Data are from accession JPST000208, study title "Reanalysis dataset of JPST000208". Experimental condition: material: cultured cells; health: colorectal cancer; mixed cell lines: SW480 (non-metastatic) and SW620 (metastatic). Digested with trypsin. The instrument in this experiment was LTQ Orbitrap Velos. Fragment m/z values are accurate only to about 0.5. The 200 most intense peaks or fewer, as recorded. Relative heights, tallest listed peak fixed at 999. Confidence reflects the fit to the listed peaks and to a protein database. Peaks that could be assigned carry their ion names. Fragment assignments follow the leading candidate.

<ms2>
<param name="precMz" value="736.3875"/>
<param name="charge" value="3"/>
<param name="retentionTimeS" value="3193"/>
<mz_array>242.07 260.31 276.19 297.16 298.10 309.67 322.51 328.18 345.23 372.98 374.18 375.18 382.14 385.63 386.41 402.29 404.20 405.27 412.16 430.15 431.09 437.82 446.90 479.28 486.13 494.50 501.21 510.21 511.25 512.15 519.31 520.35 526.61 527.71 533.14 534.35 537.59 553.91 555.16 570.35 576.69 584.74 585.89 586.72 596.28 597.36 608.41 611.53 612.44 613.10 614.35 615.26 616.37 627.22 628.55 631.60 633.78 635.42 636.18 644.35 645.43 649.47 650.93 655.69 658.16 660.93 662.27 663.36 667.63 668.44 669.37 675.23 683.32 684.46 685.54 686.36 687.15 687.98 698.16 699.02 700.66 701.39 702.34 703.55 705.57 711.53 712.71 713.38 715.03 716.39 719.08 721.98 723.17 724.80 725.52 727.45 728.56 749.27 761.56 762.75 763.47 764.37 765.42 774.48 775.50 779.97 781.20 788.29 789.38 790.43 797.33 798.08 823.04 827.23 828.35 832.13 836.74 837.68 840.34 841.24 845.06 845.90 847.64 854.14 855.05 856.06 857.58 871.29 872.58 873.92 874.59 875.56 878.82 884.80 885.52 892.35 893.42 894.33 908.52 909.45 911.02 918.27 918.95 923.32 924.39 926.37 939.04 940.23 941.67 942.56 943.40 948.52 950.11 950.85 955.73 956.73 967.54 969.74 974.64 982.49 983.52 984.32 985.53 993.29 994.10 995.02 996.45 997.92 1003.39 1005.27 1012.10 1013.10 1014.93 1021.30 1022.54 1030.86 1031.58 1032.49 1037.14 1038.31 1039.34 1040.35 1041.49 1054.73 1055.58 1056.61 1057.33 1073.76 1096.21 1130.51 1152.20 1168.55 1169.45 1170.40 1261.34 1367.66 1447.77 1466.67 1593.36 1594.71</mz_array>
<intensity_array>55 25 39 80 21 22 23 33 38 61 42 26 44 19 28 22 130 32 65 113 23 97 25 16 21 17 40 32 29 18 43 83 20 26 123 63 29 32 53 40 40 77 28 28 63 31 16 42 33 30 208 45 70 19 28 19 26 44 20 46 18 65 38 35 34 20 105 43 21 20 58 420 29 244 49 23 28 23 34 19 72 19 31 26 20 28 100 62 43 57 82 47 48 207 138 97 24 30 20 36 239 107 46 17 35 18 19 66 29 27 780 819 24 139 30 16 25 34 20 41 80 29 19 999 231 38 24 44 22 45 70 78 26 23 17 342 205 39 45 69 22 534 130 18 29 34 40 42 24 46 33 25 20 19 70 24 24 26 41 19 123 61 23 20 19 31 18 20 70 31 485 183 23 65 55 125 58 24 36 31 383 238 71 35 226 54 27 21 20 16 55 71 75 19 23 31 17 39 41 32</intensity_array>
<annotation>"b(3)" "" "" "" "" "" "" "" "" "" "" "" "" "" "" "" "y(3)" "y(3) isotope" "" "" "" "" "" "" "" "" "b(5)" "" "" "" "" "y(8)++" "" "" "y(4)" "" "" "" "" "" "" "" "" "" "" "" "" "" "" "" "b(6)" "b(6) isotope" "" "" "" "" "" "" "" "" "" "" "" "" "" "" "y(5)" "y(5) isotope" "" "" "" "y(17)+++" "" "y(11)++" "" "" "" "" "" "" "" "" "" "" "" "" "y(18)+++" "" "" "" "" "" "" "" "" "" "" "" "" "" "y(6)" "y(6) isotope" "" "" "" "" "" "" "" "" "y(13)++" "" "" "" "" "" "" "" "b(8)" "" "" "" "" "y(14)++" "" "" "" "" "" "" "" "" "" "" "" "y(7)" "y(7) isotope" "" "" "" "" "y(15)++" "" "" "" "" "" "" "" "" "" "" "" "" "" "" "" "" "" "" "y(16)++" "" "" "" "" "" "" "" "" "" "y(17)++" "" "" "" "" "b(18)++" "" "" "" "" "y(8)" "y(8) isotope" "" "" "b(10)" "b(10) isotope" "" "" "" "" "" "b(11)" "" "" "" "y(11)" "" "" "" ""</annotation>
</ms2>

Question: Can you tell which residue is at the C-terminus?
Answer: K = lysine.

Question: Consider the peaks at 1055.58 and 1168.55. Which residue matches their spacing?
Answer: The distance between the peaks is 112.97, which fits the residue mass of leucine or isoleucine (L/I), 113.08.

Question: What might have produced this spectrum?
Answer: ALGMKLPETNLFETEETRK
ID confidence: 99%

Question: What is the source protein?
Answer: Lysine--tRNA ligase (KARS1, Q15046), residues 403 to 421.

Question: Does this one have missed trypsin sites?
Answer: 2 missed, following K5 and R18.

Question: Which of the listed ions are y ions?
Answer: y3, y4, y5, y6, y7, y8, y11, y13, y14, y15, y16, y17 and y18.